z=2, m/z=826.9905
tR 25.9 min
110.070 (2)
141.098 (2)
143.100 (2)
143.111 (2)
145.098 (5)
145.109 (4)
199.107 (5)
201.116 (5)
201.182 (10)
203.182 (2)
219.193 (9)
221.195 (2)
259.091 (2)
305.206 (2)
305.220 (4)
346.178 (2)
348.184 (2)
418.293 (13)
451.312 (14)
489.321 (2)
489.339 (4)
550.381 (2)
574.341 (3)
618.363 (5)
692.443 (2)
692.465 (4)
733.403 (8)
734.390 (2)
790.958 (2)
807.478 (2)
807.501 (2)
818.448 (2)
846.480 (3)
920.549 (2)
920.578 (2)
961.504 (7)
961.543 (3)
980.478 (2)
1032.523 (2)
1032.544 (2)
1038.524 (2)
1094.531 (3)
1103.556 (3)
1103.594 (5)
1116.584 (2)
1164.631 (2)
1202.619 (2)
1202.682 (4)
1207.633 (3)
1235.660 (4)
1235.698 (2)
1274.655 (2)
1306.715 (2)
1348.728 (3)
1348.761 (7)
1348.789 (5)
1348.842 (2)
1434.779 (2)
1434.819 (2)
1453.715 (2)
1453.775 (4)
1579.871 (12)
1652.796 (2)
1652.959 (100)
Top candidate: (itraq8)-LAEDIDAAVK(itraq8) (confidence 0.99)
Chemical formula: C59[13C]14H125N17[15N]2O23; Calculated mass: 1651.9606 Da; Mass error: +3.5 ppm; Explained intensity: 55%; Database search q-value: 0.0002; Source protein: AAA+ ATPase domain-containing protein (Ahy_A03g010386, A0A445DM32); Position in protein: 626-635; Residues the ladder does not order: none
What each peak is:
110.070 (2) "n/a"
141.098 (2) "n/a"
143.100 (2) "n/a"
143.111 (2) "n/a"
145.098 (5) "n/a"
145.109 (4) "n/a"
199.107 (5) "n/a"
201.116 (5) "n/a"
201.182 (10) "n/a"
203.182 (2) "n/a"
219.193 (9) "n/a"
221.195 (2) "n/a"
259.091 (2) "n/a"
305.206 (2) "n/a"
305.220 (4) "n/a"
346.178 (2) "n/a"
348.184 (2) "n/a"
418.293 (13) "b1+"
451.312 (14) "y1+"
489.321 (2) "n/a"
489.339 (4) "b2+"
550.381 (2) "y2+"
574.341 (3) "n/a"
618.363 (5) "b3+"
692.443 (2) "n/a"
692.465 (4) "y4+"
733.403 (8) "b4+"
734.390 (2) "n/a"
790.958 (2) "n/a"
807.478 (2) "y5+"
807.501 (2) "n/a"
818.448 (2) "n/a"
846.480 (3) "b5+"
920.549 (2) "n/a"
920.578 (2) "y6+"
961.504 (7) "b6+"
961.543 (3) "n/a"
980.478 (2) "n/a"
1032.523 (2) "n/a"
1032.544 (2) "b7+"
1038.524 (2) "n/a"
1094.531 (3) "n/a"
1103.556 (3) "n/a"
1103.594 (5) "b8+"
1116.584 (2) "n/a"
1164.631 (2) "y8+"
1202.619 (2) "n/a"
1202.682 (4) "n/a"
1207.633 (3) "n/a"
1235.660 (4) "y9+"
1235.698 (2) "n/a"
1274.655 (2) "n/a"
1306.715 (2) "n/a"
1348.728 (3) "n/a"
1348.761 (7) "n/a"
1348.789 (5) "n/a"
1348.842 (2) "n/a"
1434.779 (2) "n/a"
1434.819 (2) "n/a"
1453.715 (2) "n/a"
1453.775 (4) "n/a"
1579.871 (12) "n/a"
1652.796 (2) "n/a"
1652.959 (100) "precursor+"

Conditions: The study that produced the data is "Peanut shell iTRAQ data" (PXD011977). Organism of origin: Arachis hypogaea. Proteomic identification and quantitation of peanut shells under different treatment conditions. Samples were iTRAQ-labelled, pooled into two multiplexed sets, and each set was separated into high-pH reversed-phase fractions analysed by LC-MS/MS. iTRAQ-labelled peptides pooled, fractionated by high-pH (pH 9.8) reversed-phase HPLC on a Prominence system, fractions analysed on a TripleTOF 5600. Recorded for this sample: run type: fraction series; material: shell; extract: high-pH reversed-phase peptide fraction; itraq channels: mixed treatment conditions. For digestion, trypsin was used. Instrument | TripleTOF 5600.